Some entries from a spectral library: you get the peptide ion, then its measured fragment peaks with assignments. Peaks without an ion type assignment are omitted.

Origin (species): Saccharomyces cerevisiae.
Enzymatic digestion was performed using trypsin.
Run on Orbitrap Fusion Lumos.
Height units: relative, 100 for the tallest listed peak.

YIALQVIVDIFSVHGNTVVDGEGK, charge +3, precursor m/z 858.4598
110.071; 5 (imm(H))
120.081; 19 (imm(F))
129.102; 23 (y1-H2O)
130.086; 6 (y1-NH3)
136.076; 56 (imm(Y))
147.113; 11 (y1)
157.134; 15 (internal IA-CO)
173.128; 6 (internal TV-CO)
183.113; 7 (internal TV-H2O)
185.128; 13 (internal IA)
185.165; 10 (internal VI-CO)
186.124; 5 (y2-H2O)
200.140; 8 (internal QV-CO)
201.123; 10 (internal TV)
204.134; 19 (y2)
213.160; 10 (internal VI)
228.134; 14 (internal QV)
229.119; 8 (internal DI)
242.150; 16 (internal LQ)
249.160; 100 (a2)
261.160; 6 (internal IF)
277.155; 59 (b2)
313.187; 26 (internal ALQ)
328.187; 13 (internal IVD)
341.218; 15 (internal LQV)
348.192; 69 (b3)
390.199; 31 (y4)
412.256; 20 (internal ALQV)
427.256; 7 (internal VIVD)
433.281; 8 (a4)
461.275; 9 (b4)
505.225; 24 (y5)
556.771; 10 (y11++)
589.332; 14 (b5)
604.294; 19 (y6)
688.405; 8 (b6)
703.364; 7 (y7)
723.349; 12 (y14++)
779.898; 12 (y15++)
804.411; 8 (y8)
837.410; 14 (y16++)
886.948; 19 (y17++)
918.453; 10 (y9)
943.487; 38 (y18++)
975.474; 40 (y10)
984.516; 6 (y19-NH3++)
993.020; 29 (y19++)
1048.046; 6 (y20-H2O++)
1048.541; 17 (y20-NH3++)
1057.051; 14 (y20++)
1112.533; 52 (y11)
1149.114; 15 (y22++)
1149.615; 25 (y22++ isotope)
1211.600; 10 (y12)
1298.637; 22 (y13)
1445.700; 20 (y14)
1558.792; 7 (y15)
1673.802; 10 (y16)
1674.813; 12 (y16 isotope)
1772.892; 8 (y17)
1773.883; 11 (y17 isotope)
Probability: 99%